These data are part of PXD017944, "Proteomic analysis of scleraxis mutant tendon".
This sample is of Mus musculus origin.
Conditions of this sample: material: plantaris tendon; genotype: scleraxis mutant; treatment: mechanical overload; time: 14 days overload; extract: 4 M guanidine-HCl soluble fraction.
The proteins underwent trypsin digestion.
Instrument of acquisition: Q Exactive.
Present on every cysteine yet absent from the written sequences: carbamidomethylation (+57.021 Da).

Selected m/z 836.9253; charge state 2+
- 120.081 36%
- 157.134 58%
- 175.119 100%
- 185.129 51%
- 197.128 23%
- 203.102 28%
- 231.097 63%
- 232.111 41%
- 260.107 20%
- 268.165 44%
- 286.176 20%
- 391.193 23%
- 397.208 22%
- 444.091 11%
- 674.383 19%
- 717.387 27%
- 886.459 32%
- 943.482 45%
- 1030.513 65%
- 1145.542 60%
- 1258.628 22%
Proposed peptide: ALTEIDSPENLVTDR
Estimated confidence: firm
Chemical formula: C70H117N19O28 | Calculated monoisotopic mass: 1671.8315 Da | Precursor mass error: +2.7 ppm | Cleavages seen: 9 of 14 | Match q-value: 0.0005 | Protein: Tenascin-N (Tnn, Q80Z71) | Residues: 527-541 | Measured neutral mass: 1671.836 Da | Order not shown by the fragments: A1-L2, P8-E9, N10-V12, T13-D14
Fragment annotation: 175.12 y1+, 391.19 y3+, 717.39 y6+, 943.48 y8+, 1030.51 y9+, 1145.54 y10+, 1258.63 y11+, 185.13 b2+, 286.18 b3+, 268.17 b3-H2O+, 397.21 b4-H2O+, 157.13 a2+, 203.10 internal TE-CO, 231.10 internal TE